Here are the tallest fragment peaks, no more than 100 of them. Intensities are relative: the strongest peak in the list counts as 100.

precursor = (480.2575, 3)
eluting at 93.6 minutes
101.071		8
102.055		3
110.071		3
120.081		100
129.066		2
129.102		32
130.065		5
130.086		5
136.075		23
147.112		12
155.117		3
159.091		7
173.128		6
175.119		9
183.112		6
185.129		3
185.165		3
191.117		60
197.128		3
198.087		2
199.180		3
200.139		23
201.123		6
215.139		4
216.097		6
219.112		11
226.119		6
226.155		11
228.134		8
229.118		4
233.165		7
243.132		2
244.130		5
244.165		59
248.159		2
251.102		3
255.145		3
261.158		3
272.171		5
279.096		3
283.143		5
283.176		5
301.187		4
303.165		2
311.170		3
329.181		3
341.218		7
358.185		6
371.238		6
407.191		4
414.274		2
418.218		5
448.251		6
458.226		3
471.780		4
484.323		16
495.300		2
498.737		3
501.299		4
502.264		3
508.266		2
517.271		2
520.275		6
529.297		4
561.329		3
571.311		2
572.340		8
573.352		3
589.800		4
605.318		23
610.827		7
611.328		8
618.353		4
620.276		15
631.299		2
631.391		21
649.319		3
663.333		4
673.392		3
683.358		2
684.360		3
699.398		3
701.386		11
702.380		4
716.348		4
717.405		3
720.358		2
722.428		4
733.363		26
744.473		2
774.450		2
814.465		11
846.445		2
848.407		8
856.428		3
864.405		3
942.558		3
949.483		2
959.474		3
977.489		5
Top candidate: AFYDKLEASGIPK
Confidence: very strong
Modified residues: none
Chemical formula: C67H103N15O20
Bonds covered: 11 of 12
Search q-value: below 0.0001
Organism: Arabidopsis thaliana
Measured neutral mass: 1437.751 Da
Identified fragments:
* 102.055 = imm E
* 120.081 = imm F
* 129.102 = y1-H2O
* 130.086 = y1-NH3
* 136.075 = imm Y
* 147.112 = y1
* 191.117 = a2
* 198.087 = ASG-H2O internal
* 215.139 = LE-CO internal
* 216.097 = ASG internal
* 219.112 = b2
* 226.155 = y2-H2O
* 243.132 = LE internal
* 244.130 = DK internal
* 244.165 = y2
* 251.102 = YD-CO internal
* 279.096 = YD internal
* 329.181 = ASGI internal
* 407.191 = YDK internal
* 414.274 = y4
* 471.780 = y9(2+)
* 501.299 = y5
* 520.275 = YDKL internal
* 529.297 = y10(2+)
* 572.340 = y6
* 610.827 = y11(2+)
* 611.328 = y11(2+) isotope
* 684.360 = y12(2+)
* 701.386 = y7
* 814.465 = y8
* 942.558 = y9

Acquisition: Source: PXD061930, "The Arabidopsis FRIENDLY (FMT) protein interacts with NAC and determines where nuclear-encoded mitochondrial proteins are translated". The biological source of the sample is Arabidopsis thaliana. Sample details: material: seedlings; time: 8 days growth, 6 h biotin labelling; medium: liquid medium; extract: streptavidin-purified biotinylated proteins, on-bead trypsin digest. Proteins were digested with trypsin. Instrument | Q Exactive Plus.